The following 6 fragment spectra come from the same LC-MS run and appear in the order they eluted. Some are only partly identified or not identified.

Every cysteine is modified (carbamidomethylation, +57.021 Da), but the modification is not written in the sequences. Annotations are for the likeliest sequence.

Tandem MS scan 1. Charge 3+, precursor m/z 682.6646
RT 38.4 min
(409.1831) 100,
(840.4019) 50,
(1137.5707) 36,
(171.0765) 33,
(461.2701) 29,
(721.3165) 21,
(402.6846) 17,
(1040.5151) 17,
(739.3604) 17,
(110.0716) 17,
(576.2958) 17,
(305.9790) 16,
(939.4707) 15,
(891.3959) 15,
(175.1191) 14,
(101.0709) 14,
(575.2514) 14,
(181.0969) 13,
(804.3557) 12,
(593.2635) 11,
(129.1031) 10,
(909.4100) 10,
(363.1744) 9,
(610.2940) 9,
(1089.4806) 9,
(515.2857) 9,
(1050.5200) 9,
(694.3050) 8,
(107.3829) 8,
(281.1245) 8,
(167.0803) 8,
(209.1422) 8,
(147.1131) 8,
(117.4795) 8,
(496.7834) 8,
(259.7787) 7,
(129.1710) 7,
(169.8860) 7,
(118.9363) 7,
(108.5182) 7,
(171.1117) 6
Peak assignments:
147.1131,y1 +K
461.2701,y4 +SNL
576.2958,y5 +D
739.3604,y6 +Y
840.4019,y7 +T
939.4707,y8 +V
1040.5151,y9 +T
1137.5707,y10 +P
409.1831,b4
593.2635,b6 +PS
721.3165,b7 +Q
909.4100,b9 +TS
129.1031,y1-H2O
575.2514,b6-H2O
804.3557,b8-H2O
402.6846,b8-H2O 2+
891.3959,b9-H2O
1089.4806,b11-H2O
101.0709,imm Q
110.0716,imm H
Proposed sequence: HN(+0.98)GVPSQTSPTVTYDSNLK
Confidence in the match: very likely
Formula: C87H136N24O33
Matched intensity: 67%
Bond coverage: 11 of 18
Observed mass: 2044.972 Da

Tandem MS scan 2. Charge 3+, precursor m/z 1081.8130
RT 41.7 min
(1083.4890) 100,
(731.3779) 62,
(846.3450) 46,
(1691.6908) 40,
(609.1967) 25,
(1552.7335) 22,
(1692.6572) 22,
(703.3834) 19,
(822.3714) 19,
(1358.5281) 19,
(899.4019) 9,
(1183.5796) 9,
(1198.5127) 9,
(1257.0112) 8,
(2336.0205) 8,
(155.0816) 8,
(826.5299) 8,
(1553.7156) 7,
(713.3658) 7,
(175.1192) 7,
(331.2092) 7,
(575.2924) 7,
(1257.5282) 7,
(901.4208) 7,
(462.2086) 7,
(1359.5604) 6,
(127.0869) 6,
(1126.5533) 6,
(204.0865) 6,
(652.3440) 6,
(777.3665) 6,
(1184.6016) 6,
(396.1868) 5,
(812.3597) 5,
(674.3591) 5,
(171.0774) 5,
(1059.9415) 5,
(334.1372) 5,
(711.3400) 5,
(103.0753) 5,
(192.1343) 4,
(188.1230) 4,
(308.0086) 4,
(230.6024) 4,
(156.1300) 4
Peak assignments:
175.1192,y1 +R
331.2092,y3 +GV
652.3440,y6 +SAY
812.3597,y7 +C
899.4019,y8 +S
1083.4890,y10 +PS
1198.5127,y11 +D
1358.5281,y12 +C
1691.6908,y15 +P(+15.99)GY
846.3450,y15 2+
1257.0112,y24 2+
155.0816,b2 +GP
462.2086,b5 +P(+15.99)GH
575.2924,b6 +L
731.3779,b8 +GV
1126.5533,b12
1183.5796,b13 +G
1552.7335,b17
713.3658,b8-H2O
127.0869,a2
703.3834,a8
171.0774,int P(+15.99)G
334.1372,int P(+15.99)GY
396.1868,int P(+15.99)GPQ
609.1967,int P(+15.99)GYCD
Proposed sequence: GPP(+15.99)GHLGVP(+15.99)GPQGPSGQP(+15.99)GYCDPSSCSAYGVR
Confidence in the match: long shot
Observed mass: 3242.417 Da

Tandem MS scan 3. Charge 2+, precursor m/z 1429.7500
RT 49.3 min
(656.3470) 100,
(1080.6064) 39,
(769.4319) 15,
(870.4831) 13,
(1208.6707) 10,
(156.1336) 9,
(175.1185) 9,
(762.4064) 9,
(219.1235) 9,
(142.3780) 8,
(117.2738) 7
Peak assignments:
175.1185,y1 +R
656.3470,y5
769.4319,y6 +L
870.4831,y7 +T
1080.6064,y9 +PL
1208.6707,y10 +Q
762.4064,b7-NH3
Proposed sequence: QQQPLALTQQEQQQQPLTLPQQQR at M+1
Confidence in the match: likely
Observed mass: 2857.485 Da (M+1 peak)

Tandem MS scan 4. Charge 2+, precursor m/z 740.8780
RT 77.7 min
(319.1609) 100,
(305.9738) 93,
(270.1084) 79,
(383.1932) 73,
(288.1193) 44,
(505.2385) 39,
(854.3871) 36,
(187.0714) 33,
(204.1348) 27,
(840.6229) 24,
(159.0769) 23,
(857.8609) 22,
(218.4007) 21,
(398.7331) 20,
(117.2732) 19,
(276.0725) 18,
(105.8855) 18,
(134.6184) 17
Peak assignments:
204.1348,y2 +GK
319.1609,y3 +N(+0.98)
505.2385,y4 +W
854.3871,y6 +WY
187.0714,b2 +DA
288.1193,b3 +T
270.1084,b3-H2O
383.1932,b4-H2O
159.0769,a2
Proposed sequence: DATLLLWYWN(+0.98)GK
Confidence in the match: near certain
Formula: C72H101N15O19
Matched intensity: 64%
Bond coverage: 6 of 11
Observed mass: 1479.741 Da

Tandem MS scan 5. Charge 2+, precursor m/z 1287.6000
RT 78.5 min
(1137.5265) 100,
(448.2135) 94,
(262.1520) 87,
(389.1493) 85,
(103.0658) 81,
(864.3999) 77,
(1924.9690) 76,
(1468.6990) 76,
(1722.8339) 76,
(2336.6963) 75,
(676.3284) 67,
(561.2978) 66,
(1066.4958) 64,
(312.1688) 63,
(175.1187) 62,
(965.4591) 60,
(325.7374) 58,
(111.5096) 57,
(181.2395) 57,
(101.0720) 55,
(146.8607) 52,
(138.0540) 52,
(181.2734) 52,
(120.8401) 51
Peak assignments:
175.1187,y1 +R
262.1520,y2 +S
448.2135,y4 +GE
561.2978,y5 +I
676.3284,y6 +D
864.3999,y8 +ST
965.4591,y9 +T
1066.4958,y10 +T
1137.5265,y11 +A
389.1493,b3 +MEQ
101.0720,imm Q
Proposed sequence: MEQMSLMALADTIATTSTDIGESR at M+2
Confidence in the match: very likely
Formula: C104H178N28O41S3
Matched intensity: 50%
Bond coverage: 10 of 23
Observed mass: 2573.185 Da (M+2 peak)

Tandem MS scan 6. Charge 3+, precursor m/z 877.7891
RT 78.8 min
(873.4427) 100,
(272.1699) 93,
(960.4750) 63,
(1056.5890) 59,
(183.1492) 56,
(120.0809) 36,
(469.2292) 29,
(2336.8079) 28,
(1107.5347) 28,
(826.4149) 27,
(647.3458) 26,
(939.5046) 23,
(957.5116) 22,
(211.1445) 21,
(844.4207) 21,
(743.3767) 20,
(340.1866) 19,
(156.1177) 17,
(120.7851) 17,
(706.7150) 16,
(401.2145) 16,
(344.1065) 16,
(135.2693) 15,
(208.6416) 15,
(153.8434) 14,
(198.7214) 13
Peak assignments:
272.1699,y2 +PR
401.2145,y3 +E
647.3458,y5 +FV
873.4427,y7 +PE
960.4750,y8 +S
1107.5347,y9 +F
743.3767,b6
844.4207,b7 +T
957.5116,b8 +L
1056.5890,b9 +V
826.4149,b7-H2O
939.5046,b8-H2O
183.1492,int PI-CO
211.1445,int PI
340.1866,int PIE
469.2292,int PIEE
120.0809,imm F
Proposed sequence: (+42.01)-FFLHGVTLVPIEEFSPEFVEPR
Confidence in the match: long shot
Observed mass: 2630.345 Da

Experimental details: The sample originates from Homo sapiens. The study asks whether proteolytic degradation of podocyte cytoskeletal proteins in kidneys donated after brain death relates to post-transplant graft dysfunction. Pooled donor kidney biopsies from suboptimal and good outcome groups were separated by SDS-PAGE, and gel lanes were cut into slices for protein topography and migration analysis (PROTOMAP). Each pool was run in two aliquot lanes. Experimental condition: run type: fraction series; material: kidney cortex biopsy, pooled; fraction: gel slice 03. Peptides were generated by digestion with trypsin. What were the spectra measured on? Q Exactive HF.